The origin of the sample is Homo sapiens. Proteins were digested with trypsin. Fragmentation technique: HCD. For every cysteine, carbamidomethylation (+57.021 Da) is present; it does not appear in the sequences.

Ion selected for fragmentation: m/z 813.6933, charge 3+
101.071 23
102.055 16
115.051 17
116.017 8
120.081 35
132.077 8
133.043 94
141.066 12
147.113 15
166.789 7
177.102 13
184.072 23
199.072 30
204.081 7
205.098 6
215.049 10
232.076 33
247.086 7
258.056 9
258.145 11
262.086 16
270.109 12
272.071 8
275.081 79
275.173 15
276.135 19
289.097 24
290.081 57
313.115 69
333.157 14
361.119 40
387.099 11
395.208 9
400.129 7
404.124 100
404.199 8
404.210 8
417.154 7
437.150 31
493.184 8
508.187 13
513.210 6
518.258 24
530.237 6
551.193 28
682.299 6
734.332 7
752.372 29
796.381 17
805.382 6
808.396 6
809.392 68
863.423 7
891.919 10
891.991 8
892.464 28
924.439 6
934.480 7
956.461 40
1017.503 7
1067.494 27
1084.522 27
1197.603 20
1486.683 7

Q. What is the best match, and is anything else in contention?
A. [Carbamyl]-ACEFAGFQCQIQFGPHNEQK (near certain)

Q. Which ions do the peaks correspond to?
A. 147.113 = y1 | 275.173 = y2 | 518.258 = y4 | 752.372 = y6 | 809.392 = y7 | 956.461 = y8 | 1084.522 = y9 | 1197.603 = y10 | 115.051 = b1 | 275.081 = b2 | 404.124 = b3 | 551.193 = b4 | 258.145 = y2-NH3 | 1067.494 = y9-NH3 | 247.086 = a2 | 177.102 = int. GF-CO | 205.098 = int. GF | 262.086 = int. CE-CO | 272.071 = int. CE-H2O | 276.135 = int. FQ | 289.097 = int. QC | 290.081 = int. CE | 333.157 = int. GFQ | 417.154 = int. QCQ | 437.150 = int. CEF | 493.184 = int. GFQC | 508.187 = int. CEFA | 530.237 = int. QCQI | 101.071 = Imm-Q | 102.055 = Imm-E | 120.081 = Imm-F | 133.043 = Imm-C(cam)

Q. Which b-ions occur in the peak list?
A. b1, b2, b3 and b4.

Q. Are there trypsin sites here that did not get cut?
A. There are none.

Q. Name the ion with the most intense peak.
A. The peak at m/z 404.124 is b3: the first 3 residues (ACE), charge 1+.